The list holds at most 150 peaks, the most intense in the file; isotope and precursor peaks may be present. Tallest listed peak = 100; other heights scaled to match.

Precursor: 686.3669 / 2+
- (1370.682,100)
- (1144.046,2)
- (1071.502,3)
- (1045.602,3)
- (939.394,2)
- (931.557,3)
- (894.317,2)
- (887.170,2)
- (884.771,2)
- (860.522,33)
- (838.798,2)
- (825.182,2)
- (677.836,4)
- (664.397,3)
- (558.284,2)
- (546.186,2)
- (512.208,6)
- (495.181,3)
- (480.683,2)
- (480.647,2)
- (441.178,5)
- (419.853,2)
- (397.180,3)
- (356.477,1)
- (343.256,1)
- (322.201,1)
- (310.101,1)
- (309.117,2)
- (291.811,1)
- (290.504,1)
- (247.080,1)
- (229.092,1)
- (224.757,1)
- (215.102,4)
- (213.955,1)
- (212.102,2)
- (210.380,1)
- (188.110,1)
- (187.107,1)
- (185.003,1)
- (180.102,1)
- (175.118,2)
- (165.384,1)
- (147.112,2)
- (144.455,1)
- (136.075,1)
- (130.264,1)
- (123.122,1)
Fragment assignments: 147.112 [y_1] | 664.397 [y_5] | 860.522 [y_7] | 931.557 [y_8] | 1045.602 [y_9] | 512.208 [b_5] | 309.117 [b_3-H2O] | 310.101 [b_3-NH3] | 495.181 [b_5-NH3] | 397.180 [internal PNNA] | 136.075 [imm Y]
Likeliest peptide: DPNNAPVYQLLK [very likely]
Elemental formula: C62H98N16O19; Calculated mass: 1370.7194 Da; Share of listed intensity explained: 27%; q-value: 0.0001; Observed mass: 1370.719 Da; Order taken from the database: D1-N3, P6-V7, Y8-L11

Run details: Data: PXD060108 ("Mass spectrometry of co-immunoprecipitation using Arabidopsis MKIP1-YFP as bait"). Derived from Arabidopsis thaliana. Recorded for this sample: strain: Col-0; extract: anti-YFP co-immunoprecipitate. The digesting enzyme was trypsin. Instrument | Q Exactive. Fragment peaks have been charge-reduced to 1+ wherever their charge could be determined.